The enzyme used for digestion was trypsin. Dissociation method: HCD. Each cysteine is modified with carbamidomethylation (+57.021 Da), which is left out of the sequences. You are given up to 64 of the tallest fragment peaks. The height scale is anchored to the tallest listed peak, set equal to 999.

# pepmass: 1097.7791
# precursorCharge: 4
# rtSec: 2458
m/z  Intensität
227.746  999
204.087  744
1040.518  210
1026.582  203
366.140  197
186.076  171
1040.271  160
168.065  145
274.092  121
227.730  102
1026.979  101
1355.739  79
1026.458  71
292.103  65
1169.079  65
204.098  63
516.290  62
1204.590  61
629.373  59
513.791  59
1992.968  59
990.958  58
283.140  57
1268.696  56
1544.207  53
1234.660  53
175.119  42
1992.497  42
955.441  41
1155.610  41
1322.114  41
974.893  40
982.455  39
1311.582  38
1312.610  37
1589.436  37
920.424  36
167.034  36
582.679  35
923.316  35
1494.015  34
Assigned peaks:
m/z 175.119: y1+ +R
m/z 516.290: y5+
m/z 629.373: y6+ +L
m/z 1026.582: y10+
m/z 513.791: y10++
m/z 1155.610: y11+ +E
m/z 1268.696: y12+ +L
m/z 1355.739: y13+ +S
m/z 1169.079: y22++
m/z 1204.590: y23++ +A
m/z 955.441: b16++
m/z 990.958: b17++ +A
m/z 982.455: b17-NH3++
m/z 283.140: internal PAN
Peptide call: SYVFYLHQQEQETQGAAAPANPEMDNLSLEPNSVLGQVGR (0.90)
Modifications: none; Calculated mass: 4387.0815 Da; Matched intensity: 20%; Neutral mass: 4387.087 Da